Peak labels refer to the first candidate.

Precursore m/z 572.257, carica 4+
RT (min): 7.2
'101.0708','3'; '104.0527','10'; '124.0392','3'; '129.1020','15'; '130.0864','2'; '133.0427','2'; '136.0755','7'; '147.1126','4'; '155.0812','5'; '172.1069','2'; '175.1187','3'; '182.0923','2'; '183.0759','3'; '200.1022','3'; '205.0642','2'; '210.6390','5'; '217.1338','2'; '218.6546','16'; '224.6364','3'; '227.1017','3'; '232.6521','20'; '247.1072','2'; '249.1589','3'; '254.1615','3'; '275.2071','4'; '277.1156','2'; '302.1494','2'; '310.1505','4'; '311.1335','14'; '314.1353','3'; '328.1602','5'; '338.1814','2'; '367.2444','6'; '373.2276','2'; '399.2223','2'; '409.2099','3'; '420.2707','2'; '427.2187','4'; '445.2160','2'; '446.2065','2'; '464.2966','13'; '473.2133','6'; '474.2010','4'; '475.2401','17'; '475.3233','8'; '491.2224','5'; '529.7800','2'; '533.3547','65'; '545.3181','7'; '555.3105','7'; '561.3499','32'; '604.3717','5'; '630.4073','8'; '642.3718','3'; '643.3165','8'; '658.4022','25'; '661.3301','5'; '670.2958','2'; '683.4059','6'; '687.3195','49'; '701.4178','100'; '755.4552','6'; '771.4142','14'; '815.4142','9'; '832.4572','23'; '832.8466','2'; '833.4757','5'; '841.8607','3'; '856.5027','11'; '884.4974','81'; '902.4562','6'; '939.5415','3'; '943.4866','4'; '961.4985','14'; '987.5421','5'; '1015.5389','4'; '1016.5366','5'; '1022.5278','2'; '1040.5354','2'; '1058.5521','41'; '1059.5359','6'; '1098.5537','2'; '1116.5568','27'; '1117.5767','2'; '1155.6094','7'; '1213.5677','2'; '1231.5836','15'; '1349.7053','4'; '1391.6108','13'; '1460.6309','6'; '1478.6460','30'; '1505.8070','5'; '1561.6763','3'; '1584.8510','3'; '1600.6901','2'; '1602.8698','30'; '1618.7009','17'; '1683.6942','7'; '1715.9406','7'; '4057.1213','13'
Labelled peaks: {"175.1187": "y1", "338.1814": "y2", "475.2401": "y3", "687.3195": "y5", "815.4142": "y6", "1059.5359": "y8", "1116.5568": "y9", "1231.5836": "y10", "1391.6108": "y11", "1478.6460": "y12", "841.8607": "y14^2", "200.1022": "b2", "328.1602": "b3", "491.2224": "b4", "661.3301": "b6", "670.2958": "y5-NH3", "1098.5537": "y9-H2O", "1213.5677": "y10-H2O", "1460.6309": "y12-H2O", "1561.6763": "y13-CH4SO", "1618.7009": "y14-CH4SO", "832.8466": "y14-H2O^2", "182.0923": "b2-H2O", "183.0759": "b2-NH3", "310.1505": "b3-H2O", "311.1335": "b3-NH3", "473.2133": "b4-H2O", "474.2010": "b4-NH3", "643.3165": "b6-H2O", "101.0708": "a1", "172.1069": "a2", "302.1494": "int GPF", "104.0527": "imm M", "133.0427": "imm C(cam)", "136.0755": "imm Y"}
Candidate: QAQYLGM(ox)SC(cam)DGPFKPDHYR
How sure: 0.99
Elemental formula: C99H144N28O31S2; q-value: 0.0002; Observed mass: 2284.999 Da

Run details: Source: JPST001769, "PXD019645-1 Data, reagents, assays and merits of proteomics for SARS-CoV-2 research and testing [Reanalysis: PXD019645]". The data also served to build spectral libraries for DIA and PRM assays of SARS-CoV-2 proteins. The protein sample was treated with trypsin for digestion. For these measurements the instrument was Orbitrap Fusion Lumos.